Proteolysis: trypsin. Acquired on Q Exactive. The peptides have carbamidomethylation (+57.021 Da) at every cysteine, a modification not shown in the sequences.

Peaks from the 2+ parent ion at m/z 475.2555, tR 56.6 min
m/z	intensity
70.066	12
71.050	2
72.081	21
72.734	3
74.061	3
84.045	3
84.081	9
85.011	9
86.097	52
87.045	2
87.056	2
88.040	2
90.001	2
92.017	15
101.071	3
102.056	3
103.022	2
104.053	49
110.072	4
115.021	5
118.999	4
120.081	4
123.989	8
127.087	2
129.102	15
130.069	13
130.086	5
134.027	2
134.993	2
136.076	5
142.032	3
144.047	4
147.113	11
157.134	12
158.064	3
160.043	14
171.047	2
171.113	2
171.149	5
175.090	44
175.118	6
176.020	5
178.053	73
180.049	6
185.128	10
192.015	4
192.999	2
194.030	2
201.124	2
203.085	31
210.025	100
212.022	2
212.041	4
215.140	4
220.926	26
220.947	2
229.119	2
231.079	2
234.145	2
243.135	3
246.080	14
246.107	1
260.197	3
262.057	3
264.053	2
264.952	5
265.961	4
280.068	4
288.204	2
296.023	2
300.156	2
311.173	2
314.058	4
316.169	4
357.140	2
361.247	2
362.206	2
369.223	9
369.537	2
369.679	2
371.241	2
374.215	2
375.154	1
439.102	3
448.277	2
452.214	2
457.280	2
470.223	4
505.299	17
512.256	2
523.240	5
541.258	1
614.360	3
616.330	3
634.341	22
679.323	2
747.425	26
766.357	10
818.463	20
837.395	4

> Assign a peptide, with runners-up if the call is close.
MALEGSTIK
Match probability: 99%
Other contenders: none in contention

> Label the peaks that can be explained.
86.097 [imm L/I], 104.053 [imm M], 175.090 [a2], 203.085 [b2], 747.425 [y7], 634.341 [y6], 818.463 [y8], 505.299 [y5], 129.102 [y1-H2O], 147.113 [y1], 84.081 [imm K-NH3], 130.086 [y1-NH3], 316.169 [b3], 102.056 [imm E], 74.061 [imm T], 616.330 [y6-H2O], 84.045 [imm E-H2O], 260.197 [y2], 361.247 [y3], 300.156 [int(LEG)], 448.277 [y4], 374.215 [y7++], 375.154 [int(EGST)], 246.107 [int(GST)]

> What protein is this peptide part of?
Stretchin-Mlck, isoform R (Strn-Mlck, A1ZA73), residues 725 to 733.

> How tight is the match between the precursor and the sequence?
Theoretical m/z = 475.2548, thus error = +1.5 ppm.

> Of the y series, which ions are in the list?
y1, y2, y3, y4, y5, y6, y7 and y8.

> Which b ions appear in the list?
b2 and b3.